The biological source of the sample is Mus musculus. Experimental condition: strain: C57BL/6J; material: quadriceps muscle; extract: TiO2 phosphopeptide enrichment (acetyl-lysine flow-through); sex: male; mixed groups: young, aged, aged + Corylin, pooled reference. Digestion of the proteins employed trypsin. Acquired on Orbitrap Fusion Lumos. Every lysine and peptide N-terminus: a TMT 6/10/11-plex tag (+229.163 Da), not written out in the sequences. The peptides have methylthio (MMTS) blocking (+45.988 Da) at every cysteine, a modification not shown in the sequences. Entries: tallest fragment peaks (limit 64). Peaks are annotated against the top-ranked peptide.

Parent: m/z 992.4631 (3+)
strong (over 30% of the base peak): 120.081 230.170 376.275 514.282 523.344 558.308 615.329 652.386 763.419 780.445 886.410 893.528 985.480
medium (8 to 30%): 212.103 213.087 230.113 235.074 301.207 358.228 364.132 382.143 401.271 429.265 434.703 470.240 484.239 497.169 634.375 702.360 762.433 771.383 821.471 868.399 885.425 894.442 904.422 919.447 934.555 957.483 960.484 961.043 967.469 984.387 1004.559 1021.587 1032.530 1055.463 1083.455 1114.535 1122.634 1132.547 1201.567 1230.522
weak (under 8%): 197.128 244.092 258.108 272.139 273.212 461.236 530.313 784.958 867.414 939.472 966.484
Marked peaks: {"120.08": "imm. F", "212.10": "internal QT-H2O", "230.11": "internal QT", "230.17": "whole tag", "244.09": "internal DQ", "258.11": "internal QE", "273.21": "a1", "301.21": "b1", "358.23": "b2", "376.28": "y1", "401.27": "a3", "429.27": "b3", "523.34": "y2", "530.31": "a4", "558.31": "b4", "615.33": "b5", "634.38": "y3-H2O", "652.39": "y3", "702.36": "b6", "762.43": "y4-H2O", "763.42": "y4-NH3", "771.38": "b7-H2O", "780.45": "y4", "885.43": "b8-H2O", "886.41": "b8-NH3", "893.53": "y5", "985.48": "b9-NH3", "1004.56": "y6-NH3", "1021.59": "y6", "1122.63": "y7", "1132.55": "b10-NH3"}
Best hit: AGAEGSSNVFS[Phospho]M[Oxidation]FDQTQIQEFK, tentative, 55%; else AGAEGSS[Phospho]NVFSM[Oxidation]FDQTQIQEFK, doubtful, 35%
The site of the modification is ambiguous.
Taxon: Mus musculus; Observed mass: 2974.367 Da